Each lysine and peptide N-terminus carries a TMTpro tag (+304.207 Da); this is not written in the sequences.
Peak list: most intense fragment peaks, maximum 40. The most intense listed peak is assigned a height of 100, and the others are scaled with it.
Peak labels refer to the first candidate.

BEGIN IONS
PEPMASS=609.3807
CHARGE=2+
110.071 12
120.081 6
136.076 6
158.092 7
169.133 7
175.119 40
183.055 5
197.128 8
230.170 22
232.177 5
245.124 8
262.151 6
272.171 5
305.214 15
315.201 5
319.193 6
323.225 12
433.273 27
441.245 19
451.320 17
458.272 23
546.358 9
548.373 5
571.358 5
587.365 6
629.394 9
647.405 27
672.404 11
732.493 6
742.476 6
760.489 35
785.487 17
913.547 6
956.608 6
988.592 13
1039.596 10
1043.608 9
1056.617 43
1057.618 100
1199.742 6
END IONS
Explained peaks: y1-NH3 at 158.092 | internal-PV-CO at 169.133 | y1 at 175.119 | internal-PV at 197.128 | y2-NH3 at 245.124 | y2 at 262.151 | cleaved tag at 305.214 | b1 at 433.273 | y4-NH3 at 441.245 | y4 at 458.272 | b2 at 546.358 | y5 at 571.358 | b3-H2O at 629.394 | b3 at 647.405 | y6 at 672.404 | a4 at 732.493 | b4-H2O at 742.476 | b4 at 760.489 | y7 at 785.487 | b6 at 956.608
Best match: QLTLPVSR
Conf.: high
Mods: only the fixed ones | Calculated mass: 1216.7464 Da | Explained intensity: 49% | Protein match: Man(5)GlcNAc(2)-PP-dolichol translocation protein RFT1 (Rft1, Q8C3B8) | Protein positions: 213-220 | Protein's organism: Mus musculus | Precursor neutral mass: 1216.747 Da | Order not shown by the fragments: P5-V6

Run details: Sample organism: Mus musculus. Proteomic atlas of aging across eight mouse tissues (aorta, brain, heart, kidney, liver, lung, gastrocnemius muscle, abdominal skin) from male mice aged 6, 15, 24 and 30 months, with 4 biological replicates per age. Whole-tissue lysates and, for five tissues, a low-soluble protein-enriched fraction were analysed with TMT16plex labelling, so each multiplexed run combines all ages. Conditions of this sample: strain: C57BL/6J; genotype: wild type; mixed in run: ages 6, 15, 24 and 30 months. The enzyme used for digestion was trypsin. Instrument | Orbitrap Fusion Lumos.